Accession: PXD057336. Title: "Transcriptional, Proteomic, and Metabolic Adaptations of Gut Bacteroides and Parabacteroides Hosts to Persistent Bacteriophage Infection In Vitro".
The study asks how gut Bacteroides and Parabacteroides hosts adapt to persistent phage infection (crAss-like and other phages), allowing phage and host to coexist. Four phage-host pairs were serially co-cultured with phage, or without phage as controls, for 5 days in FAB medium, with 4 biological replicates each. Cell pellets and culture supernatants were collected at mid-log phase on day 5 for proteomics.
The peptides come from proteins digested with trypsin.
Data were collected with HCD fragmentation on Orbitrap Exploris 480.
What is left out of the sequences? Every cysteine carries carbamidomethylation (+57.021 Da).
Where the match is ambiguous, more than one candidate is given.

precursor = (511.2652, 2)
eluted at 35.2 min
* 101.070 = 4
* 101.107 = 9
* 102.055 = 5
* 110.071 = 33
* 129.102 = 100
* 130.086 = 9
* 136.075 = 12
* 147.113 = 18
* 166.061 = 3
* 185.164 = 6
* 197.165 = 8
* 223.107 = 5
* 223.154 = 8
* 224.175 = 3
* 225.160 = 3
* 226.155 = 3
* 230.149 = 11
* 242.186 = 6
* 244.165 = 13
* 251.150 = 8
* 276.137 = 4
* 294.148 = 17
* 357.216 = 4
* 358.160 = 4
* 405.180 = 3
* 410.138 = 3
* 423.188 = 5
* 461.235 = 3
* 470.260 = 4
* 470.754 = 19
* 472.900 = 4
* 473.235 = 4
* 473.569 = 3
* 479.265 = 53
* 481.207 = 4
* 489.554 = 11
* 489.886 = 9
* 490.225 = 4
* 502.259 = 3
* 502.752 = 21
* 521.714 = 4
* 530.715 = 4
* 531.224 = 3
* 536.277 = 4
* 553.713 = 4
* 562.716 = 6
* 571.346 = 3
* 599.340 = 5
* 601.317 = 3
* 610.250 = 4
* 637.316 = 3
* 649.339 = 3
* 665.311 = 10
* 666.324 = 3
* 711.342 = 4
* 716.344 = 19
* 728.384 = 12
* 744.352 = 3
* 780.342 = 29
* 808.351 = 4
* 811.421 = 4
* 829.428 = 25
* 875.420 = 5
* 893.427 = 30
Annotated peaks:
ion	m/z
a_1+	101.107
imm. E	102.055
y_1-H2O+	129.102
y_1-NH3+	130.086
y_1+	147.113
b_2-H2O+	224.175
b_2-NH3+	225.160
y_2-CH4SO+	230.149
b_2+	242.186
y_2-H2O+	276.137
y_2+	294.148
b_3+	357.216
int. LDE	358.160
y_3-H2O+	405.180
y_3+	423.188
parent-CH4SO++	479.265
parent-H2O++	502.259
parent-NH3++	502.752
y_4+	536.277
a_5+	571.346
b_5+	599.340
y_5-CH4SO+	601.317
y_5+	665.311
y_6-CH4SO+	716.344
b_6+	728.384
y_6+	780.342
b_7-CH4SO+	811.421
y_7-CH4SO+	829.428
b_7+	875.420
y_7+	893.427
Putative peptide: KLDEIEM(ox)K
Reliability: firm
Molecular formula: C43H76N10O16S; Calculated monoisotopic mass: 1020.5161 Da; Precursor error: -0.3 ppm; Explained intensity: 66%; Bond coverage: 7 of 7; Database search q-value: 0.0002; Neutral mass: 1020.516 Da; Residues whose order the peaks leave open: none